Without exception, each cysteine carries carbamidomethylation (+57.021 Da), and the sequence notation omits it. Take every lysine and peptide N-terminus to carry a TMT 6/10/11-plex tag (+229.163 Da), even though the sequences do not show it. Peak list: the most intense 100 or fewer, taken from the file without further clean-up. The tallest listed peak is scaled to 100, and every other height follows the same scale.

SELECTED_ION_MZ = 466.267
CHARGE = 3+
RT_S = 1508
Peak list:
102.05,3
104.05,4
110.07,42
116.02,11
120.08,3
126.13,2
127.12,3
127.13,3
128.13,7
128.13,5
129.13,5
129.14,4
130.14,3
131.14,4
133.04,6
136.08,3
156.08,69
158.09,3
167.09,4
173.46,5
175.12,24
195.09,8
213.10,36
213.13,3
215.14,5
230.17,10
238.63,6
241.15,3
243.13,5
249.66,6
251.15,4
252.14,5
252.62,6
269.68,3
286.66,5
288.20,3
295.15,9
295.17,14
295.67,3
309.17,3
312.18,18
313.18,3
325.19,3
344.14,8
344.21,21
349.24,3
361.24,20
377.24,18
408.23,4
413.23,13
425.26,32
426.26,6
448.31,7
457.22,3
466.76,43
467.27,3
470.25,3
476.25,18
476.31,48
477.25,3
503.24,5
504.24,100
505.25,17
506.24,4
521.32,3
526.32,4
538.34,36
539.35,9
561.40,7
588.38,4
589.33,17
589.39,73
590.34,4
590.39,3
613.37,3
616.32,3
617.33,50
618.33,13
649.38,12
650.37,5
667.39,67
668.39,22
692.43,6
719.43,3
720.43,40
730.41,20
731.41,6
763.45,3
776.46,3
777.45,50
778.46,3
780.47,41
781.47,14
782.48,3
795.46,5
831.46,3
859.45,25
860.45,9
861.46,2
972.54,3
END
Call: NCILEILHR - almost certain
Modified residues: only the fixed ones
Bonds covered: 8 of 8
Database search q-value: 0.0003
Protein match: Non-specific serine/threonine protein kinase (CTHT_0029300, G0S842)
Protein positions: 101-109
Measured neutral mass: 1395.779 Da
Residues the ladder does not order: none
Fragment annotation:
- 175.12: y1
- 312.18: y2
- 425.26: y3
- 213.13: y3++
- 538.34: y4
- 269.68: y4++
- 667.39: y5
- 780.47: y6
- 344.21: b1
- 504.24: b2
- 617.33: b3
- 730.41: b4
- 859.45: b5
- 972.54: b6
- 158.09: y1-NH3
- 295.15: y2-NH3
- 408.23: y3-NH3
- 521.32: y4-NH3
- 649.38: y5-H2O
- 325.19: y5-H2O++
- 763.45: y6-NH3
- 476.25: a2
- 589.33: a3
- 831.46: a5
- 215.14: LE-CO internal
- 243.13: LE internal
- 251.15: LH internal
- 102.05: imm(E)
- 110.07: imm(H)
- 133.04: imm(C(cam))
- 230.17: whole tag
- 126.13: reporter ion
- 127.12: reporter ion
- 127.13: reporter ion
- 128.13: reporter ion
- 128.13: reporter ion
- 129.13: reporter ion
- 129.14: reporter ion
- 130.14: reporter ion
- 131.14: reporter ion
- 313.18: y2 13C
- 426.26: y3 13C
- 477.25: a2 13C
- 505.25: b2 13C
- 539.35: y4 13C
- 590.34: a3 13C
- 618.33: b3 13C
- 668.39: y5 13C
- 731.41: b4 13C
- 781.47: y6 13C
- 782.48: y6 13C2
- 860.45: b5 13C
- 861.46: b5 13C2

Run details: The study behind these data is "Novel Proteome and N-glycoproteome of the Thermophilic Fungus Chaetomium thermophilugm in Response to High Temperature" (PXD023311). Sample: Thermochaetoides thermophila. Sample details: strain: CGMCC 3.17990; material: mycelium; medium: CCM medium; time: 3 days growth; temperature: 30, 50 and 55 °C mixed in one TMT set; fraction: 4. Cleavage enzyme: trypsin. Instrument: Q Exactive Plus, HCD.